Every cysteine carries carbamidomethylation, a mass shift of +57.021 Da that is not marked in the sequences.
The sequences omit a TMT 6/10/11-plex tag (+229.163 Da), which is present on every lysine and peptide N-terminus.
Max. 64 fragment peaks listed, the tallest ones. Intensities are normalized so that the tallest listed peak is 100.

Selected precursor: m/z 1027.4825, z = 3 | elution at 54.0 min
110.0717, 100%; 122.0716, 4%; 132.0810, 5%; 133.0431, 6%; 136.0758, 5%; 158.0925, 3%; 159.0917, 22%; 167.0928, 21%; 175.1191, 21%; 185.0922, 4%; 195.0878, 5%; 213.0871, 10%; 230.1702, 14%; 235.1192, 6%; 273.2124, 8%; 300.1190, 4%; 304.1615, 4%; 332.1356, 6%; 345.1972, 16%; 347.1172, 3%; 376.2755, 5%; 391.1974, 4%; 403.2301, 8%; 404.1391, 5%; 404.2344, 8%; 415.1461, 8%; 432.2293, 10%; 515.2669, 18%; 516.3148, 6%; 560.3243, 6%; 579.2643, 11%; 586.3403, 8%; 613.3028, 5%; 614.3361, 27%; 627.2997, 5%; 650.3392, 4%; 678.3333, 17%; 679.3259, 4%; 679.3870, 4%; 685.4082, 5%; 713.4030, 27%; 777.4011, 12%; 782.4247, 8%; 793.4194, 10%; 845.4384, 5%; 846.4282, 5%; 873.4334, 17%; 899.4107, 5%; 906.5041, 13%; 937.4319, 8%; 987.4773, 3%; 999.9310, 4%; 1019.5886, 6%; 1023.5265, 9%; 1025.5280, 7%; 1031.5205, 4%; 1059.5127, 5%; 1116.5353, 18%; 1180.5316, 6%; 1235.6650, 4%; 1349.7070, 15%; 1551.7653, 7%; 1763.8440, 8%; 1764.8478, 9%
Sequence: DSM[Oxidation]VVCWGHPDSDGGSEIINYIVER
Conf.: almost certain
Mods: oxidation on M3; Elemental formula: C129[13C]4H203N34[15N]O45S2; Bonds covered: 18 of 24; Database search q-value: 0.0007; Species: Mus musculus; Neutral mass: 3079.426 Da; Residues the ladder does not order: W7-G8, P10-D11, S12-D13, S16-E17, N20-Y21
Explained peaks:
| m/z | ion |
|---|---|
| 110.0717 | Imm-H |
| 614.3361 | b4-CH4SO |
| 713.4030 | b5-CH4SO |
| 159.0917 | Imm-W |
| 175.1191 | y1 |
| 167.0928 | int GH-CO |
| 1116.5353 | b8-CH4SO |
| 515.2669 | b3-CH4SO |
| 873.4334 | b6-CH4SO |
| 678.3333 | b4 |
| 345.1972 | b1 |
| 1349.7070 | y12 |
| 230.1702 | tag ion |
| 906.5041 | y7 |
| 777.4011 | b5 |
| 579.2643 | b3 |
| 432.2293 | b2 |
| 793.4194 | y6 |
| 213.0871 | int PD |
| 1764.8478 | y16 iso1 |
| 415.1461 | int PDSD |
| 937.4319 | b6 |
| 404.2344 | a2 |
| 403.2301 | y3 |
| 1763.8440 | y16 |
| 1551.7653 | y14 |
| 516.3148 | y4 |
| 1180.5316 | b8 |
| 1019.5886 | y8 |
| 133.0431 | Imm-C(cam) |
| 235.1192 | int HP |
| 195.0878 | int GH |
| 1059.5127 | b7-CH4SO |
| 404.1391 | int CWG |
| 136.0758 | Imm-Y |
| 391.1974 | int INY |
| 185.0922 | int PD-CO |
| 300.1190 | int PDS |
| 304.1615 | y2 |
| 650.3392 | a4 |
| 1235.6650 | y10 |
| 347.1172 | int CW |
| 158.0925 | y1-NH3 |

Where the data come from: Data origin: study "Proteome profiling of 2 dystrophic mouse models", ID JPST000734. The sample originates from Mus musculus. Conditions of this sample: strain: C57BL/6 background; material: tibialis anterior muscle; health: mixed: healthy and Duchenne muscular dystrophy models; time: 80 weeks of age; multiplexed genotypes: wild type, mdx, mdx52 (3 mice each); fraction: IEF fraction 19. Proteins were proteolysed with trypsin. Instrument used: Q Exactive. Fragmentation used: HCD.